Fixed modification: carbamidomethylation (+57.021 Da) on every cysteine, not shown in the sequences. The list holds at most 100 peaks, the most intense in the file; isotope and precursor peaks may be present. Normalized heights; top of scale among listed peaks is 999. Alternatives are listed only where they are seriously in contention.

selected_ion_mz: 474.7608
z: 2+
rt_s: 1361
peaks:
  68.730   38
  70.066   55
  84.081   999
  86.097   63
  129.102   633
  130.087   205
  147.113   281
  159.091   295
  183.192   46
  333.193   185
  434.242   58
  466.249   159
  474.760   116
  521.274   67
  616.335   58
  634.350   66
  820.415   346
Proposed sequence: KGEISTWK (0.99)
Modified residues: none
Formula: C43H69N11O13
Mass error: -0.6 ppm
Share of listed intensity explained: 96%
Bonds covered: 6 of 7
Measured neutral mass: 947.507 Da
Peak annotations: y1 147.113, y2 333.193, y3 434.242, y4 521.274, y5 634.350, y7 820.415, b6 616.335, y1-H2O 129.102, y1-NH3 130.087, prec-NH3++ 466.249, prec++ 474.760, immonium K-NH3 84.081, immonium L/I 86.097, immonium W 159.091

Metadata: In terms of species, the sample is from Microbacterium sp. Digestion protease: trypsin. These spectra were measured on Q Exactive HF.